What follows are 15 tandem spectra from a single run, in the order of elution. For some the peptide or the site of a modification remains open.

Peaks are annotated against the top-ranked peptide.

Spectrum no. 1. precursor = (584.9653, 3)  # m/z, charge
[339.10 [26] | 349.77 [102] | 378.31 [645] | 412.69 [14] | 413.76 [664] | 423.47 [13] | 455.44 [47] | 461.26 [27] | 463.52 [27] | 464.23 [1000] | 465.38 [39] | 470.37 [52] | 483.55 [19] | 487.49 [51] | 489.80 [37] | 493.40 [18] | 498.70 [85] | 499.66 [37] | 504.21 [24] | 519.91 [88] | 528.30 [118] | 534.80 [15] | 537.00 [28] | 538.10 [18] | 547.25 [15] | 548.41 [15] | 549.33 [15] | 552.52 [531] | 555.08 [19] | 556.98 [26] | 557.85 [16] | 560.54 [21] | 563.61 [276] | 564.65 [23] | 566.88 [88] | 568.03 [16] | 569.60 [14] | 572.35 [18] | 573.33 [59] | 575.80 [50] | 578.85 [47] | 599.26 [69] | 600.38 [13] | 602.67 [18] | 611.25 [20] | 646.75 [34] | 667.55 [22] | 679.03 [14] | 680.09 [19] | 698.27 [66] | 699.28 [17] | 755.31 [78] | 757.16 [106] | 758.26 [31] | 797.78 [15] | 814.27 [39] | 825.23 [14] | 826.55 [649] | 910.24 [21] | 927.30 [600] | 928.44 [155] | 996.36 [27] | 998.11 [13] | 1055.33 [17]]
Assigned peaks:
757.16: y8
814.27: y9
927.30: y10
464.23: y10²⁺
599.26: b5
349.77: b6²⁺
755.31: b7
378.31: b7²⁺
826.55: b8
413.76: b8²⁺
470.37: b9²⁺
996.36: b10
498.70: b10²⁺
646.75: b14²⁺
519.91: y12-NH3²⁺
489.80: b10-H2O²⁺
528.30: y12²⁺ or b4
600.38: b5 iso1
758.26: y8 iso1
928.44: y10 iso1
Best candidate: (+229.16)-GAP(+15.99)GAVGAP(+15.99)GPAGANGDR (35%)

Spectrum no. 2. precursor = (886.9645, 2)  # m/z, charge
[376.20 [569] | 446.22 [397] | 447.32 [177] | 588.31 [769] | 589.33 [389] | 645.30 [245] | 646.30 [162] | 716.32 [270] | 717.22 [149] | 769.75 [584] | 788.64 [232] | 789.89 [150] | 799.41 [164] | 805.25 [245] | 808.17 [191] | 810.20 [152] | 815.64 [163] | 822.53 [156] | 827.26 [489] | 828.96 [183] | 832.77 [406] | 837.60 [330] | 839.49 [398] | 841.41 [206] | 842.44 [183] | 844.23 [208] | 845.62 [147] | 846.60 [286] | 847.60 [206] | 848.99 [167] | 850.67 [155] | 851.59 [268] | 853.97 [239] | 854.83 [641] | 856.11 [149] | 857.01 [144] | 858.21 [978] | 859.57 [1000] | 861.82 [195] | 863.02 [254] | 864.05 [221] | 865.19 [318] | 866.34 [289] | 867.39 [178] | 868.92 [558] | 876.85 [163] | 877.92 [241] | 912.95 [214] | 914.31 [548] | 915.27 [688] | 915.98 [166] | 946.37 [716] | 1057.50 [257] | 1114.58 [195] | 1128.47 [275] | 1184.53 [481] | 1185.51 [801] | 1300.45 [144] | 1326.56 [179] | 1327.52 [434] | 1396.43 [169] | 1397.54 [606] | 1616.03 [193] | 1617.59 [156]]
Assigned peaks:
376.20: y1
588.31: y3
716.32: y5
1184.53: y11
1326.56: y13
446.22: b2
645.30: b5
799.41: b7
914.31: b8
841.41: y7-NH3
589.33: y3 iso1
717.22: y5 iso1
Best candidate: (+229.16)-TDAAGPGDAAGAPDK(+229.16) via the M+1 peak (99%)
Backbone bonds with an ion: 8 of 14

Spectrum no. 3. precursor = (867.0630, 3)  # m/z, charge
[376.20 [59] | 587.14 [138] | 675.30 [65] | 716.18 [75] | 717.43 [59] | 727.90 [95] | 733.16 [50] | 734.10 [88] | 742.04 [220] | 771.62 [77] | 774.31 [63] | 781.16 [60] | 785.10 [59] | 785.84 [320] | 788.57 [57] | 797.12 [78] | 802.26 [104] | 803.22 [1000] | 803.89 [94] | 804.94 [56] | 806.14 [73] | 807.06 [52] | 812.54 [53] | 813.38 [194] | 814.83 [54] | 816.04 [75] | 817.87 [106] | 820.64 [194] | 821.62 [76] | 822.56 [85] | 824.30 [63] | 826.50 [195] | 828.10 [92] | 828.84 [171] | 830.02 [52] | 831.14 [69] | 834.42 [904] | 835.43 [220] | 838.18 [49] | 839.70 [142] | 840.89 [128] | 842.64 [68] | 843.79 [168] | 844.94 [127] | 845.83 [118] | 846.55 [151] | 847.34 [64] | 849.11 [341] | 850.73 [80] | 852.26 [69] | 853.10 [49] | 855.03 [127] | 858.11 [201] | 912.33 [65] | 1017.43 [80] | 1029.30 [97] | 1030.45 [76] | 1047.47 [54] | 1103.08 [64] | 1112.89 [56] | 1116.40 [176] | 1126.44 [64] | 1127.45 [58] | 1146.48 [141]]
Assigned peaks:
376.20: y1
1126.44: y7
742.04: y11²⁺
785.84: y12²⁺
849.11: y14²⁺
675.30: b5
1029.30: b9
1116.40: b10
1047.47: b19²⁺
727.90: b14-H2O²⁺
1030.45: b9 iso1
Best candidate: (+229.16)-DEGGSPEGASPSTASEM(+15.99)EEEK(+229.16) via the M+1 peak (75%)

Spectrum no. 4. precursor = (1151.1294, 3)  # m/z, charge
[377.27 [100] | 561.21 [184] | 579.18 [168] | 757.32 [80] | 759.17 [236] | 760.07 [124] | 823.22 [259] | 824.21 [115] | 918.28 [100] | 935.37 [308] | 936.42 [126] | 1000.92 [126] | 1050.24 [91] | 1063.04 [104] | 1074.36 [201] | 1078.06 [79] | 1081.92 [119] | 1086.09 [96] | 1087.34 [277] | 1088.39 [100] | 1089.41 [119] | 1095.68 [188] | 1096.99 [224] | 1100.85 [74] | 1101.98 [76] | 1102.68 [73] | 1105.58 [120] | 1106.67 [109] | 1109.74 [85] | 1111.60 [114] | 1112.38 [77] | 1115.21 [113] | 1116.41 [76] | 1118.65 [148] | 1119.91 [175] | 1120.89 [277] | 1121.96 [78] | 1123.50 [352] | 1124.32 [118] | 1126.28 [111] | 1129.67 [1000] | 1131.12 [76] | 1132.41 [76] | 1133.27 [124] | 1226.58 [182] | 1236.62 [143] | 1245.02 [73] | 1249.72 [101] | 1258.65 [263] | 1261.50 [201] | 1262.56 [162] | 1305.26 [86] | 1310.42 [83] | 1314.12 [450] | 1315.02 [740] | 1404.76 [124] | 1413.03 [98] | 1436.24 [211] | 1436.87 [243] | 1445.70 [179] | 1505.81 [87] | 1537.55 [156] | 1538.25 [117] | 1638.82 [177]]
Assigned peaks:
377.27: y3
579.18: y5
935.37: y8
1261.50: y11
1315.02: y24²⁺
561.21: b3
823.22: b5
1538.25: b26²⁺
1078.06: y19-H2O²⁺
1314.12: b22-H2O²⁺
1123.50: a9
824.21: b5 iso1
936.42: y8 iso1
1262.56: y11 iso1
Best candidate: (+229.16)-DTDM(+15.99)DGVGDQCDNCPLEHNPDQLDSDSDR (85%)
Backbone bonds with an ion: 6 of 28

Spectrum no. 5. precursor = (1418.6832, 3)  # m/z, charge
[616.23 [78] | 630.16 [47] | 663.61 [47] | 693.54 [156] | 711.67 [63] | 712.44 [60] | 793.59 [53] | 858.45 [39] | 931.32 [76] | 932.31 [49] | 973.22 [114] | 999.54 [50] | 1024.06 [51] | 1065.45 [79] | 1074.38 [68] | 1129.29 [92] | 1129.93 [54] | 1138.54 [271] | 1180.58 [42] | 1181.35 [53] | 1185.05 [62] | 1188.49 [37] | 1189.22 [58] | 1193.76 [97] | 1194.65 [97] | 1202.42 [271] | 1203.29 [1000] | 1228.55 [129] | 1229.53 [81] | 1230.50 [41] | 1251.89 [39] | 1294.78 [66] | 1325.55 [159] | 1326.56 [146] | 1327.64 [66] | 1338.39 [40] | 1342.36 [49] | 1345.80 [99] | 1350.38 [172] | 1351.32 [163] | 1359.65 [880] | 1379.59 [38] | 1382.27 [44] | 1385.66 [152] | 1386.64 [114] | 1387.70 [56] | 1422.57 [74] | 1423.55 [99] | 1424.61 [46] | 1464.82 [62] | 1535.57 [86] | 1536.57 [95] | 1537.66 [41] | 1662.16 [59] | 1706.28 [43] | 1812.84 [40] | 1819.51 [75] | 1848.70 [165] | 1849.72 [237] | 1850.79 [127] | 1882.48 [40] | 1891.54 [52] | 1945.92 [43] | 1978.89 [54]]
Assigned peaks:
630.16: y6
931.32: y9
1228.55: y12
1325.55: y13
1422.57: y14
1535.57: y15
1848.70: y18
1706.28: y30²⁺
616.23: b3
1385.66: b8
693.54: b8²⁺
973.22: b13²⁺
1138.54: b16²⁺
1202.42: b17²⁺
1294.78: b19²⁺
1193.76: b17-H2O²⁺
1350.38: b20-H2O²⁺ or b20-NH3²⁺
932.31: y9 iso1
1229.53: y12 iso1
1326.56: y13 iso1
1386.64: b8 iso1
1536.57: y15 iso1
Best candidate: (+229.16)-EQEPEK(+229.16)ADAEETETTQEPSELPPPAEATESAPEAR via the M+2 peak (35%) or (+229.16)-EQEPEK(+229.16)ADAEETETTQ(+0.98)EPSELPPPAEATESAPEAR via the M+1 peak (35%) or (+229.16)-EQ(+0.98)EPEK(+229.16)ADAEETETTQEPSELPPPAEATESAPEAR via the M+1 peak (20%)
Deamidation and a 13C precursor both add about 1 Da.

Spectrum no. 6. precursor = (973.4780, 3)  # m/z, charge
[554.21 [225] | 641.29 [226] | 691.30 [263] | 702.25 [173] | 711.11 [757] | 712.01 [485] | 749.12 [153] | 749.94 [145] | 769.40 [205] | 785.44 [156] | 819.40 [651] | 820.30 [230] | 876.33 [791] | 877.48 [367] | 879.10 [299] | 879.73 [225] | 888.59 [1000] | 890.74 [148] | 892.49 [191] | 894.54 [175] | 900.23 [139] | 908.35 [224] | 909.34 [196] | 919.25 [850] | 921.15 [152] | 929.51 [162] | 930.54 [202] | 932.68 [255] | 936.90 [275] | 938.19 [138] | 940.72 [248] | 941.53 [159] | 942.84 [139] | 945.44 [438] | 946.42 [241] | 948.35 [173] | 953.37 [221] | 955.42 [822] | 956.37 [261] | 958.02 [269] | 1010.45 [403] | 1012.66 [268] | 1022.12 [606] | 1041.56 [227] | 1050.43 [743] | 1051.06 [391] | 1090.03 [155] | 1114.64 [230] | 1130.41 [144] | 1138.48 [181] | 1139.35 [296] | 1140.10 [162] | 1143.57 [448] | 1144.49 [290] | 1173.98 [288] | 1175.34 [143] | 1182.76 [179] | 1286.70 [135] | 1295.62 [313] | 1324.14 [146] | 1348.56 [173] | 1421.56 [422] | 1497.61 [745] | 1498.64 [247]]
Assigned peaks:
554.21: y6
641.29: y7
769.40: y9
953.37: y11
1010.45: y12
1138.48: y13
1421.56: y16
711.11: y16²⁺
888.59: y20²⁺
1022.12: y23²⁺
1050.43: y24²⁺
1114.64: y25²⁺
691.30: b5
819.40: b6
876.33: b7
1143.57: b10
1497.61: b14
1295.62: b27²⁺
1324.14: b28²⁺
1041.56: y24-H2O²⁺
1130.41: b23-H2O²⁺
1173.98: b24-H2O²⁺
1286.70: b27-H2O²⁺
955.42: b18²⁺ or b8-H2O
820.30: b6 iso1
877.48: b7 iso1
1144.49: b10 iso1
1498.64: b14 iso1
Best candidate: (+229.16)-GFSGLQGPP(+15.99)GPP(+15.99)GSPGEQGPSGASGPAGPR (35%)

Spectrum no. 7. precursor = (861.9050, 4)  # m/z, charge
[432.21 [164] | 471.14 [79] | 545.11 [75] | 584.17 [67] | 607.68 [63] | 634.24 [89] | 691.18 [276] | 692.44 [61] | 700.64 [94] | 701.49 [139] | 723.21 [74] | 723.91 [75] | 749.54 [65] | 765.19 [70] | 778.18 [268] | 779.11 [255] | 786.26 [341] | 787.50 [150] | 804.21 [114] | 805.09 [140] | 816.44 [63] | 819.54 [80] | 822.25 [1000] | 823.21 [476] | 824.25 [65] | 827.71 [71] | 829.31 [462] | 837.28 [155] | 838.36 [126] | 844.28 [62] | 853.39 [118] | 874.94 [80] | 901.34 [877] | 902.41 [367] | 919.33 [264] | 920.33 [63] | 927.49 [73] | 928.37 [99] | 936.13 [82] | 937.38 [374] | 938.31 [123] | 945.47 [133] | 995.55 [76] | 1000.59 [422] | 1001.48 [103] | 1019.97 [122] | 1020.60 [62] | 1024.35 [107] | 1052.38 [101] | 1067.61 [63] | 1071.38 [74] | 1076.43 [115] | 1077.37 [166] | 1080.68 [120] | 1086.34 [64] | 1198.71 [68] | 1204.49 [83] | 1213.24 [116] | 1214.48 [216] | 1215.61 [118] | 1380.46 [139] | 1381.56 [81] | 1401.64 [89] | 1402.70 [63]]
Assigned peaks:
634.24: y6
691.18: y7
804.21: y8
919.33: y9
723.21: y15²⁺
945.47: y19²⁺
1052.38: y21²⁺
1080.68: y22²⁺
471.14: b2
1214.48: b9
936.13: b16²⁺
1000.59: b17²⁺
1077.37: b19²⁺
786.26: y8-H2O
1071.38: y22-H2O²⁺
1067.61: b8-H2O
928.37: a7
920.33: y9 iso1
1215.61: b9 iso1
Best candidate: (+229.16)-LQAALDDEEAGGRPAM(+15.99)EPGN(+0.98)GSLDLGGDSAER (50%) or (+229.16)-LQAALDDEEAGGRP(+15.99)AMEPGN(+0.98)GSLDLGGDSAER (30%)
Positional isomers that this scan does not fully resolve.

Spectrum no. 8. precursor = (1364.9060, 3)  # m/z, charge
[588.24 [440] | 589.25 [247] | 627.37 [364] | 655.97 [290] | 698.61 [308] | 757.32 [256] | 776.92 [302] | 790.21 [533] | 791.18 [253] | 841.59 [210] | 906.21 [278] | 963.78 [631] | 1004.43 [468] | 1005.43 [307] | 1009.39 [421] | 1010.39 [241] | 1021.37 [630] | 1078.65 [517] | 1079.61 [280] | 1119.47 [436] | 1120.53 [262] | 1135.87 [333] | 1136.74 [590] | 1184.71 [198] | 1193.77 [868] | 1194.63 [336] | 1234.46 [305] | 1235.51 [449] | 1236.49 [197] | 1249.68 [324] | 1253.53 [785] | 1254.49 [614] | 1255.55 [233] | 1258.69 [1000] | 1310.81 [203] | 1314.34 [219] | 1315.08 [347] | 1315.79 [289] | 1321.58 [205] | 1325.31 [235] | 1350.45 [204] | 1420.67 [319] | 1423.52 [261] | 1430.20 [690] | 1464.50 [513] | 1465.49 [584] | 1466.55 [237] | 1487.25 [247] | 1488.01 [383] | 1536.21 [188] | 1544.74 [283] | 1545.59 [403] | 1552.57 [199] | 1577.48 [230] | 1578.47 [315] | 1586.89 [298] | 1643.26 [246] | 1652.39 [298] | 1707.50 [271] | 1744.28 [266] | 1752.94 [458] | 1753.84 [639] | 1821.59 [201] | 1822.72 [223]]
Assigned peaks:
588.24: y4
790.21: y6
1004.43: y8
1119.47: y9
1234.46: y10
1464.50: y12
1821.59: y15
757.32: b5
1009.39: b7
1253.53: b9
627.37: b9²⁺
655.97: b10²⁺
1423.52: b11
1552.57: b12
776.92: b12²⁺
841.59: b13²⁺
1021.37: b16²⁺
1078.65: b17²⁺
1135.87: b18²⁺
1193.77: b19²⁺
1314.34: b21²⁺
1487.25: b24²⁺
1544.74: b25²⁺
1752.94: b29²⁺
1235.51: b9-H2O
791.18: y6 iso1
1005.43: y8 iso1
1010.39: b7 iso1
1254.49: b9 iso1
1465.49: y12 iso1
1822.72: y15 iso1
Best candidate: (+229.16)-TVAQQHDEDGIEEEDDDDDEIDDDDTISDWNLR via the M+1 peak (65%) or (+229.16)-TVAQQHDEDGIEEEDDDDDEIDDDDTISDWN(+0.98)LR (10%)
Deamidation and a 13C precursor both add about 1 Da.

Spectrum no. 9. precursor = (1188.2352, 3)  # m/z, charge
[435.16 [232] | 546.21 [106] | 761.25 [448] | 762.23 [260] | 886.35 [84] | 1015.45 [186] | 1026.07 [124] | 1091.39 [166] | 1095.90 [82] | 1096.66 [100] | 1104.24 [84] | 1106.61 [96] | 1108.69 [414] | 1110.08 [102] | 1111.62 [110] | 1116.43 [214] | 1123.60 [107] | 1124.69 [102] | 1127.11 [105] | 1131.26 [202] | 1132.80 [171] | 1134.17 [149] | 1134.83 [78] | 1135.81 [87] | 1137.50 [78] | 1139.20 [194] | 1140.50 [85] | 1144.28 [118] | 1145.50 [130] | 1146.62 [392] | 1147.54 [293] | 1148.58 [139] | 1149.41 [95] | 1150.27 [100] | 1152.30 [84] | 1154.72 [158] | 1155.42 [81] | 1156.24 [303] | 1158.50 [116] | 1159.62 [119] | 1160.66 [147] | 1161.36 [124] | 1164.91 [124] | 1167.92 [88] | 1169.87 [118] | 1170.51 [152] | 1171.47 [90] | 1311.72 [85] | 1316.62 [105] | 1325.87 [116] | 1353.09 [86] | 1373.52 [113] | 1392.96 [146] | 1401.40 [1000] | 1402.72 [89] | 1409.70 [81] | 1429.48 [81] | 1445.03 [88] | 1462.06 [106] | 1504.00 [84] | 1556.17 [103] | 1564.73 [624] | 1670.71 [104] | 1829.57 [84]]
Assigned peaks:
435.16: y3
761.25: y6
1095.90: y17²⁺
886.35: b6
1015.45: b7
1146.62: b8
1670.71: b13
1164.91: b19²⁺
1401.40: b21²⁺
1564.73: b24²⁺
1156.24: b19-H2O²⁺
762.23: y6 iso1
1147.54: b8 iso1
Best candidate: (+229.16)-VDIVTEEMPENALPSDEDDK(+229.16)DPNDPYR via the M+1 peak (80%)

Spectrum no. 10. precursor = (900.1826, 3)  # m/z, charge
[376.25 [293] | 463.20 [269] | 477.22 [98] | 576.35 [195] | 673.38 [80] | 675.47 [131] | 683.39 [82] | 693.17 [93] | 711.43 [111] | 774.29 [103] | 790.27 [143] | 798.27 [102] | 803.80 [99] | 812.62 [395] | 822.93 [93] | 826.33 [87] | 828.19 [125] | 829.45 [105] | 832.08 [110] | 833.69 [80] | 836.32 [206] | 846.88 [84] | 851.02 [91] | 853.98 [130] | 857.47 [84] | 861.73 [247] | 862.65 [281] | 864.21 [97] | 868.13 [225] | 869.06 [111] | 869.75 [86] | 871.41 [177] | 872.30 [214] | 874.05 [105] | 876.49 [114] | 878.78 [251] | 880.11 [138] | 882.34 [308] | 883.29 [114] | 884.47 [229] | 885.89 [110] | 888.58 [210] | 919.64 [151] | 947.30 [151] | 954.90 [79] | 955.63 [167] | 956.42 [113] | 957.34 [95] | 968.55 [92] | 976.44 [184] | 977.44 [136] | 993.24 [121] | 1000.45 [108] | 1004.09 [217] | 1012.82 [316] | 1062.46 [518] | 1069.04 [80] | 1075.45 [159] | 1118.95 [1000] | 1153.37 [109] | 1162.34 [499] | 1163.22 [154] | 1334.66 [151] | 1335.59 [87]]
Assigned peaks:
376.25: y1
463.20: y2
576.35: y3
675.47: y4
790.27: y5
976.44: y7
1075.45: y8
1334.66: y11
1000.45: y18²⁺
798.27: b5
683.39: b11²⁺
711.43: b12²⁺
812.62: b14²⁺
919.64: b16²⁺
954.90: b17²⁺
1012.82: b18²⁺
1062.46: b19²⁺
1118.95: b20²⁺
1162.34: b21²⁺
977.44: y7 iso1
1335.59: y11 iso1
Best candidate: K(+229.16)QNVVPTVVAVGSDVDADVLSK(+229.16) (85%) or (+229.16)-KQNVVPTVVAVGSDVDADVLSK(+229.16) (10%)
Positional isomers that this scan does not fully resolve.
Backbone bonds with an ion: 12 of 21

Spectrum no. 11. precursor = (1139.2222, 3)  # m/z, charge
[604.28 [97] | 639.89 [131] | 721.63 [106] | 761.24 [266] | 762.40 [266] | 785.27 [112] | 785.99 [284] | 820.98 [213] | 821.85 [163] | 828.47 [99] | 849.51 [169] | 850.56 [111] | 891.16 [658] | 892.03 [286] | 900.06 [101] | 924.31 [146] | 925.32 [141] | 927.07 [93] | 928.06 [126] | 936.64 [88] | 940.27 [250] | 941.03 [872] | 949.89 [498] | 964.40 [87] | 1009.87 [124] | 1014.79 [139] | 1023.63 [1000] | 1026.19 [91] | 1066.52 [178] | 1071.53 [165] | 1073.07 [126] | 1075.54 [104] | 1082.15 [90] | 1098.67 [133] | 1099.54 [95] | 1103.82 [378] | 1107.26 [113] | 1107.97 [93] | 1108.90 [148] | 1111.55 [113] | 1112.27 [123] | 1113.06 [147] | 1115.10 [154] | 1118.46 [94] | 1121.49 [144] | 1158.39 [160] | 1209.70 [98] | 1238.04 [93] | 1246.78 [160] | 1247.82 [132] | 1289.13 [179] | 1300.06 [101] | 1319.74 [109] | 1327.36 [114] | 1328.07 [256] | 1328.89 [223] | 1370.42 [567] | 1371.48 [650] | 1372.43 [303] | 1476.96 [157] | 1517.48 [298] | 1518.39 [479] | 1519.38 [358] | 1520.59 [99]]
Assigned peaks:
761.24: y6
924.31: y7
1158.39: y9
1370.42: y11
1517.48: y12
964.40: b6
604.28: b8²⁺
639.89: b9²⁺
785.27: b11²⁺
820.98: b12²⁺
849.51: b13²⁺
900.06: b14²⁺
949.89: b15²⁺
1075.54: b7-NH3
1071.53: b17²⁺ or y8
Best candidate: (+229.16)-ELLLEHQDAYQAGTVFPDSFYPSIC(+57.02)ER via the M+1 peak (98%)
Backbone bonds with an ion: 12 of 26

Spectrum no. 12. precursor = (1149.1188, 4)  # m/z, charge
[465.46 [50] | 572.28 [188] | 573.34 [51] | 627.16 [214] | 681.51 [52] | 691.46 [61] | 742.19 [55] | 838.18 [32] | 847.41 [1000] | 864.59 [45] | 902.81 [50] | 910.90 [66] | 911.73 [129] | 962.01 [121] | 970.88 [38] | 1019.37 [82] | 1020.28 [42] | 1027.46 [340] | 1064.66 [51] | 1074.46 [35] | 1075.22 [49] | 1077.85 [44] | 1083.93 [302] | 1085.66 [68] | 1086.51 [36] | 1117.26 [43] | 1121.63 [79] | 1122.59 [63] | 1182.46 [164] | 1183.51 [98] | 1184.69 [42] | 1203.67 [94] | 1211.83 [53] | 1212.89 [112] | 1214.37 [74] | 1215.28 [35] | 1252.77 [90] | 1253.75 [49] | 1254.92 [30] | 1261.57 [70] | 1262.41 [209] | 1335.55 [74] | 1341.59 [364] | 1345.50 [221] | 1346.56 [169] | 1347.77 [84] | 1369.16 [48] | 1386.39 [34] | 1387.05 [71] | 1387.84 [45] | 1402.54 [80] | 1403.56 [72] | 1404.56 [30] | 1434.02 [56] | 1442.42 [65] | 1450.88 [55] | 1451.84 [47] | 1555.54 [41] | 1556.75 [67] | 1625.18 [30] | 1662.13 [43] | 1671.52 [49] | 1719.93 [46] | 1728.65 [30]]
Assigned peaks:
572.28: y3
1252.77: y7
627.16: y7²⁺
691.46: y8²⁺
847.41: y11²⁺
962.01: y13²⁺
1019.37: y14²⁺
1261.57: y18²⁺
1182.46: b8
1345.50: b9
1402.54: b10
1085.66: b17²⁺
1203.67: y17-NH3²⁺ or y17-H2O²⁺
573.34: y3 iso1
1183.51: b8 iso1
1253.75: y7 iso1
1346.56: b9 iso1
1403.56: b10 iso1
Best candidate: (+229.16)-YYPTAEEVYGPEVETIVQEEDTQPLTEPIIK(+229.16)PVK(+229.16) via the M+1 peak (80%) or (+229.16)-YYPTAEEVYGPEVETIVQEEDTQ(+0.98)PLTEPIIK(+229.16)PVK(+229.16) (5%)
Deamidation and a 13C precursor both add about 1 Da.

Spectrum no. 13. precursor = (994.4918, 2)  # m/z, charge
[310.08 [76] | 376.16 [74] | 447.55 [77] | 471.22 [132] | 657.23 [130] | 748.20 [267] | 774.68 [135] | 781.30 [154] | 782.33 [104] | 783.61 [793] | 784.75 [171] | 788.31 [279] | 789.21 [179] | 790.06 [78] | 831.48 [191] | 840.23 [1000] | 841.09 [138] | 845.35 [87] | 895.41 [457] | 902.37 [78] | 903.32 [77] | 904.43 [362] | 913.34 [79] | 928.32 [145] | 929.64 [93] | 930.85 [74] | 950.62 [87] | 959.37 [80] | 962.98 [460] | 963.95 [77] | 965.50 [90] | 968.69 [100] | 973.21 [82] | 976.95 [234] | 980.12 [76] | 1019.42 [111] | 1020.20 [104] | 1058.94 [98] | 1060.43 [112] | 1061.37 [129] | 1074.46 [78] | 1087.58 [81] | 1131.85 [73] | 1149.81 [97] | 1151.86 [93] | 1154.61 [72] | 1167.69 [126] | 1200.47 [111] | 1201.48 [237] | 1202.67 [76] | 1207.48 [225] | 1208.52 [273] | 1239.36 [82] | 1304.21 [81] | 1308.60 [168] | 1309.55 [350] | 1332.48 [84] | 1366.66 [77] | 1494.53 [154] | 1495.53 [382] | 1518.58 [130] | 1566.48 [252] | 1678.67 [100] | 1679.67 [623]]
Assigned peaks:
310.08: y2
781.30: y7
928.32: y8
1200.47: y12
471.22: b2
657.23: b3
788.31: b4
845.35: b5
902.37: b6
959.37: b7
1060.43: b8
1207.48: b9
1308.60: b10
1494.53: b12
1678.67: b14
789.21: b4 iso1
Best candidate: (+229.16)-LQWMGGGTFTGEALQY (90%)
Backbone bonds with an ion: 11 of 15

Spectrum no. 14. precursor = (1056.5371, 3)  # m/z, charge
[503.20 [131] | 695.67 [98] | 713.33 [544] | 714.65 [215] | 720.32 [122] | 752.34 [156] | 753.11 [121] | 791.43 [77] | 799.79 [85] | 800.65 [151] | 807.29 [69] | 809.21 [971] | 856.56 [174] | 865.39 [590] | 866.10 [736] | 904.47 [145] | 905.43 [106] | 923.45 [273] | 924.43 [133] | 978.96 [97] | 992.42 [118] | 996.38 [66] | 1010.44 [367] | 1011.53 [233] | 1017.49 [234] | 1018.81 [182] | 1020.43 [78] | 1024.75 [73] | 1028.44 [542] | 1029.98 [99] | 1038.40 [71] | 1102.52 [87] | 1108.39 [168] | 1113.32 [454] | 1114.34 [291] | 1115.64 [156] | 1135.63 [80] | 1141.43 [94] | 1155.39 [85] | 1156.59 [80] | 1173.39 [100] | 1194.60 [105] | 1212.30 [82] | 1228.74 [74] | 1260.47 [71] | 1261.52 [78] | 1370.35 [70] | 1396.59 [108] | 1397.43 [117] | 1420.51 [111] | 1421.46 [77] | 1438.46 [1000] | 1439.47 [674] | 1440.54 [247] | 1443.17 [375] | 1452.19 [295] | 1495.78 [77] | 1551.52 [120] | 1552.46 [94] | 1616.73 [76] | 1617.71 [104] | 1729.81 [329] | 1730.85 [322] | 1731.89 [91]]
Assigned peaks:
1113.32: y10
1212.30: y11
1438.46: y13
1551.52: y14
503.20: b3
713.33: b5
923.45: b7
1010.44: b8
1194.60: b10
752.34: b13²⁺
1616.73: b14
809.21: b14²⁺
1729.81: b15
865.39: b15²⁺
978.96: b17²⁺
1028.44: b18²⁺
1370.35: b25²⁺
1452.19: b26²⁺
1495.78: b27²⁺
1038.40: y9-H2O
1420.51: y13-H2O
992.42: b8-H2O
799.79: b14-H2O²⁺
856.56: b15-H2O²⁺
924.43: b7 iso1
1011.53: b8 iso1
1114.34: y10 iso1
1439.47: y13 iso1
1552.46: y14 iso1
1730.85: b15 iso1
Best candidate: (+229.16)-DGTPLPLSPSPVLLLPEVGPEDQGTYSC(+57.02) (90%)
Backbone bonds with an ion: 13 of 27

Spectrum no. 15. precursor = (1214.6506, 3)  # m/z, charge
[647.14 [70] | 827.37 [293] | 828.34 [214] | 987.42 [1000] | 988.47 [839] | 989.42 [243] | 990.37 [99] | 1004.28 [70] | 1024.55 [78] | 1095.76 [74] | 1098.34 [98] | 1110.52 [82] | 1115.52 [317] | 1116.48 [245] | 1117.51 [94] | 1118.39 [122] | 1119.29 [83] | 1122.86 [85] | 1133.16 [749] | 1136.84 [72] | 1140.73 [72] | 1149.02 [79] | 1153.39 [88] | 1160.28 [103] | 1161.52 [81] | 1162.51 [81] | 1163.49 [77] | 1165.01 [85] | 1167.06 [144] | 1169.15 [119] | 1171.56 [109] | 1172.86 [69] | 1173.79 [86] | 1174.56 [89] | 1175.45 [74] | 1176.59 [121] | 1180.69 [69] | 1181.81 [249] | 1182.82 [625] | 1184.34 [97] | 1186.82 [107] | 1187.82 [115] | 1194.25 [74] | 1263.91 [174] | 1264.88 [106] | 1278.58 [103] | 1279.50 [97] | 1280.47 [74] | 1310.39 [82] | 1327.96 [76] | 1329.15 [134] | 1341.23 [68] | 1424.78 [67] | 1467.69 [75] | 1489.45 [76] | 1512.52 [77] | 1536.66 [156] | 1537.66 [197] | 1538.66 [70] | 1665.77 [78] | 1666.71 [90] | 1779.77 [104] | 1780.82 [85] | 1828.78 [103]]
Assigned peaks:
647.14: y5
987.42: y9
1115.52: y10
1278.58: y11
827.37: b5
1110.52: b8
1536.66: b12
1665.77: b13
1004.28: b16²⁺
1263.91: b20²⁺
1116.48: y10 iso1
1279.50: y11 iso1
1666.71: b13 iso1
Best candidate: (+229.16)-EQVLQPVSAELLELDIQEVYQPGSVLDFPR via the M+1 peak (80%)

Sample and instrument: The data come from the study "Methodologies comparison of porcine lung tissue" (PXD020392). This sample is of Sus scrofa domesticus origin. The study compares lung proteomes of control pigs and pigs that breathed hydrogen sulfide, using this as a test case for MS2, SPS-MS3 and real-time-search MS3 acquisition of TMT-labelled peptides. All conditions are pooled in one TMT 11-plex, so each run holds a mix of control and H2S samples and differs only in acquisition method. Lung proteins extracted by boiling in SDS/NP-40 lysis buffer, BCA and in-gel quantitation, TMT 11-plex labelling, peptide fractionation, Orbitrap LC-MS with MS2, SPS-MS3 or RTS-MS3 acquisition. Sample details: material: lung tissue; tmt mix: control and hydrogen sulfide inhalation lung samples; fraction: fraction 4. The peptides come from proteins digested with trypsin. The mass spectrometer used was Orbitrap Fusion Lumos, with CID as the fragmentation method. Fragment m/z values are accurate only to about 0.5.